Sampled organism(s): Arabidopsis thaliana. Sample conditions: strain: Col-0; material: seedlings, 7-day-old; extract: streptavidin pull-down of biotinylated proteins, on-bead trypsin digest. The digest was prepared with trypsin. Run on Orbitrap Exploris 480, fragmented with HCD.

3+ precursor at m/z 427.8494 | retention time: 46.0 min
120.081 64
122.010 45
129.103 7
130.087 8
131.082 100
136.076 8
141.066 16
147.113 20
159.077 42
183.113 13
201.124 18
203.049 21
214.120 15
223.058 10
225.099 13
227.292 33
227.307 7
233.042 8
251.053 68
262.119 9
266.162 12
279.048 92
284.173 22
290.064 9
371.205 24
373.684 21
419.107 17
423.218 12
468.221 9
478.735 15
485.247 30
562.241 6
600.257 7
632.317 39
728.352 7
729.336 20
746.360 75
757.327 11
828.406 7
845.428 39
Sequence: GTC(mmts)EVNFNSHK - secure, 99%
Mods: methylthio (MMTS) blocking on C3 | Matched intensity: 84% | Measured neutral mass: 1280.526 Da
Peak labels: 120.081 immonium F, 129.103 y1-H2O, 130.087 y1-NH3, 131.082 a2, 141.066 b2-H2O, 147.113 y1, 159.077 b2, 214.120 int. VN, 223.058 int. TC(mmts)-CO, 225.099 int. SH, 233.042 int. TC(mmts)-H2O, 251.053 int. TC(mmts), 262.119 int. NF, 266.162 y2-H2O, 279.048 int. C(mmts)E, 284.173 y2, 290.064 b3-H2O, 371.205 y3, 373.684 y6++, 419.107 b4-H2O, 423.218 y7++, 468.221 y4-NH3, 478.735 y8-H2O++, 485.247 y4, 562.241 y9++, 632.317 y5, 728.352 y6-H2O, 729.336 y6-NH3, 746.360 y6, 828.406 y7-NH3, 845.428 y7